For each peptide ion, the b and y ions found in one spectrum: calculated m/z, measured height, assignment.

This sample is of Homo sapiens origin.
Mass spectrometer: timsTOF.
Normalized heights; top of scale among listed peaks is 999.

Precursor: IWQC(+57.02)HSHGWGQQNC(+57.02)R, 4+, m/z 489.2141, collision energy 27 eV
300.171, 305 <b2>
335.150, 609 <y2>
428.229, 255 <b3>
449.193, 545 <y3>
474.709, 333 <y7++>
475.208, 800 <b7++>
503.719, 999 <b8++>
577.251, 914 <y4>
588.260, 602 <b4>
615.265, 680 <y10++>
625.270, 567 <b10++>
689.299, 815 <b11++>
725.319, 383 <b5>
762.331, 517 <y6>
763.810, 595 <y12++>
812.351, 432 <b6>
949.410, 262 <b7>
1005.432, 340 <y8>
1006.431, 623 <b8>

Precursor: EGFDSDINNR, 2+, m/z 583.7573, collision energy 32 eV
403.205, 999 <y3>
516.289, 885 <y4>
536.199, 325 <b5>
631.316, 349 <y5>
718.348, 463 <y6>
833.375, 806 <y7>
878.353, 367 <b8>
980.443, 439 <y8>
1037.465, 313 <y9>

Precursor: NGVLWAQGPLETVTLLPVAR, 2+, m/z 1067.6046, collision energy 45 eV
271.140, 151 <b3>
345.224, 398 <y3>
384.224, 193 <b4>
442.277, 999 <y4>
555.361, 173 <y5>
570.303, 283 <b5>
641.341, 472 <b6>
668.445, 363 <y6>
769.399, 138 <b7>
769.493, 167 <y7>
826.421, 173 <b8>
868.561, 100 <y8>
1211.736, 106 <y11>
1308.789, 228 <y12>
1365.810, 250 <y13>
1493.869, 138 <y14>
1564.906, 138 <y15>
1579.848, 161 <b15>

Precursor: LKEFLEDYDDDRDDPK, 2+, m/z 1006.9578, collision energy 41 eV
244.166, 999 <y2>
518.297, 886 <b4>
630.321, 834 <y5>
745.348, 252 <y6>
760.424, 243 <b6>
875.451, 287 <b7>
1253.492, 782 <y10>

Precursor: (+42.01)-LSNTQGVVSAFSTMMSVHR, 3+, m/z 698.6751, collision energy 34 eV
312.178, 390 <y2>
411.246, 240 <y3>
458.225, 344 <b4>
498.278, 460 <y4>
548.257, 207 <y9++>
583.776, 460 <y10++>
586.283, 323 <b5>
627.292, 999 <y11++>
629.319, 116 <y5>
643.305, 199 <b6>
676.826, 572 <y12++>
726.360, 506 <y13++>
742.373, 477 <b7>
754.871, 721 <y14++>
760.359, 365 <y6>
818.900, 659 <y15++>
841.441, 145 <b8>
861.407, 199 <y7>
869.424, 178 <y16++>
926.446, 224 <y17++>
928.473, 145 <b9>
948.439, 369 <y8>
969.962, 311 <y18++>
999.511, 348 <b10>
1095.507, 245 <y9>
1166.545, 344 <y10>
1233.611, 373 <b12>
1253.577, 381 <y11>
1352.645, 137 <y12>
1451.713, 133 <y13>
1508.735, 191 <y14>

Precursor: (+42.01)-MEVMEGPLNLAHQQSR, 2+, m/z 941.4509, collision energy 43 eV
262.151, 360 <y2>
303.101, 686 <b2>
390.210, 598 <y3>
402.169, 421 <b3>
518.268, 326 <y4>
533.210, 353 <b4>
655.327, 707 <y5>
662.252, 394 <b5>
719.274, 523 <b6>
726.364, 632 <y6>
839.448, 605 <y7>
953.491, 489 <y8>
1156.538, 170 <b10>
1163.628, 999 <y10>
1220.649, 258 <y11>
1349.692, 408 <y12>

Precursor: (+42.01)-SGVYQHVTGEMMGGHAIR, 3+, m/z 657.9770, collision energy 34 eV
277.164, 475 <y5++>
286.140, 189 <b3>
288.203, 91 <y2>
305.675, 204 <y6++>
357.664, 340 <b6++>
359.240, 225 <y3>
371.195, 180 <y7++>
436.715, 282 <y8++>
449.203, 104 <b4>
496.299, 282 <y4>
501.236, 95 <y9++>
529.747, 217 <y10++>
553.320, 195 <y5>
577.262, 150 <b5>
580.271, 225 <y11++>
610.342, 999 <y6>
629.805, 171 <y12++>
698.335, 362 <y13++>
714.321, 390 <b6>
741.382, 169 <y7>
762.364, 282 <y14++>
813.389, 87 <b7>
843.896, 360 <y15++>
872.423, 223 <y8>
893.430, 69 <y16++>
914.437, 262 <b8>
921.941, 145 <y17++>
971.458, 91 <b9>
1001.466, 93 <y9>
1058.487, 184 <y10>
1100.501, 199 <b10>
1159.535, 80 <y11>
1231.541, 184 <b11>
1258.603, 93 <y12>
1362.582, 130 <b12>
1395.662, 152 <y13>

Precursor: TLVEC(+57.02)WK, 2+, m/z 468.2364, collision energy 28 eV
215.139, 276 <b2>
333.192, 167 <y2>
493.223, 532 <y3>
622.265, 264 <y4>
721.334, 999 <y5>
834.418, 175 <y6>

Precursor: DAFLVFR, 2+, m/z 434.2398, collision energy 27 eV
322.187, 356 <y2>
334.140, 337 <b3>
421.256, 441 <y3>
447.224, 151 <b4>
534.340, 999 <y4>
681.408, 759 <y5>
752.445, 208 <y6>

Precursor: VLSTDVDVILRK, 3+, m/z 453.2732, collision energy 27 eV
416.298, 547 <y3>
529.382, 636 <y4>
529.814, 595 <y9++>
573.330, 624 <y10++>
628.450, 999 <y5>
629.872, 511 <y11++>
730.362, 482 <b7>
743.477, 583 <y6>
842.546, 262 <y7>
957.573, 333 <y8>
1058.620, 226 <y9>
1145.652, 220 <y10>